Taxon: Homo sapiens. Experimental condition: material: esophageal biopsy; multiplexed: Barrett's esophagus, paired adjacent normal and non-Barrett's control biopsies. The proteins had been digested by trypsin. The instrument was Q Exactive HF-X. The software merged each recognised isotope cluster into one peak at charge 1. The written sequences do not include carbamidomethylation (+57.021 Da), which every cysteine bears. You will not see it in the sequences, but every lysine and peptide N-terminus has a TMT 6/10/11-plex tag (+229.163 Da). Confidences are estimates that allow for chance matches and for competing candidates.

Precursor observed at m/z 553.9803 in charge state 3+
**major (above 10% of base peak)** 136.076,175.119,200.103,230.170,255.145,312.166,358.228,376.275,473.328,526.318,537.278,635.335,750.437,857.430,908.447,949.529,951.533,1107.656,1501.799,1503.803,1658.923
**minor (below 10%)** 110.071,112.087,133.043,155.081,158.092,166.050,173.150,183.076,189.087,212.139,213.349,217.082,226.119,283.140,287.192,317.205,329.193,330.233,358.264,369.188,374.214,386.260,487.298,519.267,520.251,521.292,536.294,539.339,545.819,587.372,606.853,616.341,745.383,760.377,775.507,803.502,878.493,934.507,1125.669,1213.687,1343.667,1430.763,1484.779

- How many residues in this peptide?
  It has 11 residues.

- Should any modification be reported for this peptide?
  No modifications to list.

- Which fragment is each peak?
  immonium R-17 112.087, immonium C(cam) 133.043, y1-17 158.092, y1 175.119, int. PAG 226.119, intact tag 230.170, b1 317.205, b6-17(2+) 526.318, b8(2+) 606.853, y7 760.377, a3 775.507, b3 803.502, y8 857.430, b7-18 1107.656, b7 1125.669

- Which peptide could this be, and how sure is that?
  SEKPPAGSICR
Estimated probability: 99%

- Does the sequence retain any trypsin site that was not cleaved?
  None.

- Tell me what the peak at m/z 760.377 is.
  The ion y7 accounts for m/z 760.377: the last 7 residues (PAGSICR), charge 1+.

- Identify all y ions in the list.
  y1, y7 and y8.

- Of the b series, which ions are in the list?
  b1, b3, b7 and b8.